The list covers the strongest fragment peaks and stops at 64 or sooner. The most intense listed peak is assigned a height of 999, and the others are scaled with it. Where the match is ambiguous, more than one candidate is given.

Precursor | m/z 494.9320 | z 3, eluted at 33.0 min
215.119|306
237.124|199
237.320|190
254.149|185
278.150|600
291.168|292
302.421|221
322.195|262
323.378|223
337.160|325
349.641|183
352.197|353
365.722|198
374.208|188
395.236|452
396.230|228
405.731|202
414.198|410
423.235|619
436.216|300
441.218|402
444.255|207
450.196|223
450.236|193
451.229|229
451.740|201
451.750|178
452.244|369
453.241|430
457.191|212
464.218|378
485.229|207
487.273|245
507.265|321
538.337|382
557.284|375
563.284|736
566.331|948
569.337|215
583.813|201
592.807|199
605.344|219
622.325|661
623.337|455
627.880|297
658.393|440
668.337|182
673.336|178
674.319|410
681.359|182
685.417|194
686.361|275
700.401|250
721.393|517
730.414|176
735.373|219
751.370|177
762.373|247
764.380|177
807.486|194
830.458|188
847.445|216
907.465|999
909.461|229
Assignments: 278.150 y2 +MK; 464.218 y4 +AD; 563.284 y5 +V; 762.373 y7 +AQ; 557.284 y10++ +TLH; 592.807 y11++ +A; 721.393 b6; 673.336 y6-H2O; 674.319 y6-NH3; 441.218 y8-H2O++; 352.197 b3-H2O; 453.241 b4-H2O; 566.331 b5-H2O; 451.750 b8-H2O++; 452.244 b8-NH3++; 337.160 int(HAQ); 414.198 int(QVAD); 423.235 int(ATLH)
Proposed sequence: (cam)-QIATLHAQVADMK
Reliability: 75%
Close rivals: something unlisted (prob. 25%)

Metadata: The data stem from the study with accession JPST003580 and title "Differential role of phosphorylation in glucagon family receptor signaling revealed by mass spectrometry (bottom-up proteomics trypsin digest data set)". The sample material stems from Homo sapiens. The study asks which C-terminal tail residues of glucagon-family class B1 GPCRs (GCGR, GIPR, GLP-1R) become phosphorylated after agonist stimulation. In this bottom-up dataset, HEK293-derived cells transiently expressing FLAG-tagged GCGR or GIPR were stimulated for 10 min with 1 µM native peptide agonist or DMSO vehicle. In a further GCGR experiment, cells were treated with a biotinylated agonist or antagonist and the receptor was enriched on streptavidin. Receptors were immunoprecipitated or enriched and digested with trypsin for phosphopeptide quantification. Recorded for this sample: strain: FreeStyle 293-F; material: cells; treatment: vehicle (DMSO); time: 10 min. The peptides come from proteins digested with trypsin.